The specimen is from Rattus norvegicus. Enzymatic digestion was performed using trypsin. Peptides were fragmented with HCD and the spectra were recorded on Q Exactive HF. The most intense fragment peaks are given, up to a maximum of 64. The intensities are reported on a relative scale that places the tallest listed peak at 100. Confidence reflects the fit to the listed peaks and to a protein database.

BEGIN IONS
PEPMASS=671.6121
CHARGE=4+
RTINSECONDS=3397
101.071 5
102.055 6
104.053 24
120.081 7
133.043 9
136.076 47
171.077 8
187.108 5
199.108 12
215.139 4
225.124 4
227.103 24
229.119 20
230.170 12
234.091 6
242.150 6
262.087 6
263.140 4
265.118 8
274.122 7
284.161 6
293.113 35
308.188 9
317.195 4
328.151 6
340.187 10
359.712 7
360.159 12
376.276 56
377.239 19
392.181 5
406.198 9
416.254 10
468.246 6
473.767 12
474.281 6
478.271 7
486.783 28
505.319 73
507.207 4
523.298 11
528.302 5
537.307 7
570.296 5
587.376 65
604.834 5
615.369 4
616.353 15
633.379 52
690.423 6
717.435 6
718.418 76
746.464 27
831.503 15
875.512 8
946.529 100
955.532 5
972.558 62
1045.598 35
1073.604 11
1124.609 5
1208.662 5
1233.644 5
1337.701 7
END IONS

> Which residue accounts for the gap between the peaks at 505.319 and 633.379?
The gap is 128.060, which matches glutamine (Q), residue mass 128.059.

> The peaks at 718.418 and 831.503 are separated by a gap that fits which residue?
The interval measures 113.085 and matches leucine or isoleucine (L/I), residue mass 113.084.

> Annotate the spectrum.
376.276  y1 +K[+229.1629]
505.319  y2 +E
633.379  y3 +Q
317.195  y3++
746.464  y4 +L
875.512  y5 +E
972.558  y6 +P
486.783  y6++
1073.604  y7 +T
537.307  y7++
1233.644  y8 +C[+57.0215]
377.239  b1 +[+229.1629]-F
587.376  b3 +PL
718.418  b4 +M
831.503  b5 +L
946.529  b6 +D
1045.598  b7 +V
1208.662  b8 +Y
1337.701  b9 +E
615.369  y3-H2O
616.353  y3-NH3
308.188  y3-H2O++
955.532  y6-NH3
478.271  y6-NH3++
528.302  y7-H2O++
690.423  a4
199.108  int(TP)
227.103  int(PE)
229.119  int(LD)
234.091  int(C[+57.0215]T-CO)
242.150  int(LQ)
262.087  int(C[+57.0215]T)
263.140  int(VY)
265.118  int(YE-CO)
274.122  int(LC[+57.0215])
293.113  int(YE)
328.151  int(TPE)
340.187  int(PEL)
360.159  int(MLD)
392.181  int(VYE)
406.198  int(YEL)
468.246  int(PELQ)
507.207  int(DVYE)
570.296  int(PLMLD)
101.071  immonium Q
102.055  immonium E
104.053  immonium M
120.081  immonium F
133.043  immonium C(cam)
136.076  immonium Y
230.170  whole tag

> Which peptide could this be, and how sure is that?
[+229.1629]-FPLMLDVYELC[+57.0215]TPELQEK[+229.1629] (0.99)

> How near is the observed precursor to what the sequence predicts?
The calculated value is m/z 671.6086, and the resulting error is +5.2 ppm.

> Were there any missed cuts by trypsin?
There are none.

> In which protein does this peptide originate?
Ubiquitin carboxyl-terminal hydrolase (Usp14, Q5U2N2), residues 349 to 366.

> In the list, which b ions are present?
b1, b3, b4, b5, b6, b7, b8 and b9.